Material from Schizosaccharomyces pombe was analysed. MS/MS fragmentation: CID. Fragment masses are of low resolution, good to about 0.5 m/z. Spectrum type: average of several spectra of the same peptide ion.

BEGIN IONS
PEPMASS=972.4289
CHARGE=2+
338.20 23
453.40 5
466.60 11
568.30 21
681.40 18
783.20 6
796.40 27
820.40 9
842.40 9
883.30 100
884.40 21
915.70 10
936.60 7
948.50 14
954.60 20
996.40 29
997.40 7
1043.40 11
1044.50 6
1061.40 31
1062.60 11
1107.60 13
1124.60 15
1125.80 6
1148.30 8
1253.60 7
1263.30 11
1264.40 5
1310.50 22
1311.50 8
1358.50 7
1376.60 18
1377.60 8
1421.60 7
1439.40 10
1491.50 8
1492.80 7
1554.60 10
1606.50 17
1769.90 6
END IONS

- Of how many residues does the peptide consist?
  Residue count: 16.

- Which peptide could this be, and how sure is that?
  LFEDEGEQISDIDDYR
Estimated confidence: high, 99%

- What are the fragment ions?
  y2 338.20 | y3 453.40 | y4 568.30 | y5 681.40 | y6 796.40 | b7 820.40 | y14^2+ 842.40 | y7 883.30 | y7 isotope 884.40 | y15^2+ 915.70 | b8 948.50 | y8 996.40 | y8 isotope 997.40 | b9-H2O 1043.40 | b9 1061.40 | b9 isotope 1062.60 | y9-NH3 1107.60 | y9 1124.60 | b10 1148.30 | y10 1253.60 | b11 1263.30 | b11 isotope 1264.40 | y11 1310.50 | y11 isotope 1311.50 | b12-H2O 1358.50 | b12 1376.60 | b12 isotope 1377.60 | y12-H2O 1421.60 | y12 1439.40 | b13 1491.50 | y13 1554.60 | b14 1606.50 | b15 1769.90

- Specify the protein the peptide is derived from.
  Pre-mRNA-splicing factor cwf12 (cwf12, O74370), residues 93 to 108.

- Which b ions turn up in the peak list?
  b7, b8, b9, b10, b11, b12, b13, b14 and b15.

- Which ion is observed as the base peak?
  m/z 883.30 corresponds to y7, i.e. the last 7 residues (SDIDDYR), charge 1+.